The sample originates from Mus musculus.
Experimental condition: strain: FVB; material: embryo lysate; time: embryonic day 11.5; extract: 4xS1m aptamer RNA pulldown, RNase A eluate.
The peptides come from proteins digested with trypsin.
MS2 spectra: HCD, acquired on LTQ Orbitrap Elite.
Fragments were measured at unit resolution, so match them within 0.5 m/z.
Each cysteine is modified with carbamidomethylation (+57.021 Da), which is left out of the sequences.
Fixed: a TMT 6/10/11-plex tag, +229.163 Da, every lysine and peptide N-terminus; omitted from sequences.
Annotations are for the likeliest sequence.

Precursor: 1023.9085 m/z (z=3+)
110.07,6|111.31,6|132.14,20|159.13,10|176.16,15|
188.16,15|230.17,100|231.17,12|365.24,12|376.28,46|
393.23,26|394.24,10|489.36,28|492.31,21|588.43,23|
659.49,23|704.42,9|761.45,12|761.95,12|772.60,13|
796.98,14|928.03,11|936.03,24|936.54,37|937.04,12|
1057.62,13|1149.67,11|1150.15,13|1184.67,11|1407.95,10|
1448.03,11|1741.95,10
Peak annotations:
* 376.28 = y1 +K
* 489.36 = y2 +L
* 588.43 = y3 +V
* 659.49 = y4 +A
* 772.60 = y5 +L
* 393.23 = b1 +Y
* 492.31 = b2 +V
* 1407.95 = b8
* 761.45 = b9 2+ +N
* 796.98 = b10 2+ +A
* 936.03 = b12 2+ +YD
* 1149.67 = b16 2+
* 365.24 = a1
* 704.42 = b4-H2O or b8 2+
Putative peptide: YVETQAKENAYDLEANLAVLK (confident)
Modifications: only the fixed ones | Formula: C130[13C]12H228N29[15N]3O42 | Calculated mass: 3068.7003 Da | Cleavages seen: 11 of 20 | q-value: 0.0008 | From protein: Eukaryotic translation initiation factor 3 subunit K (Eif3k, Q9DBZ5) | Protein positions: 32-52 | Species: Mus musculus | Observed mass: 3068.704 Da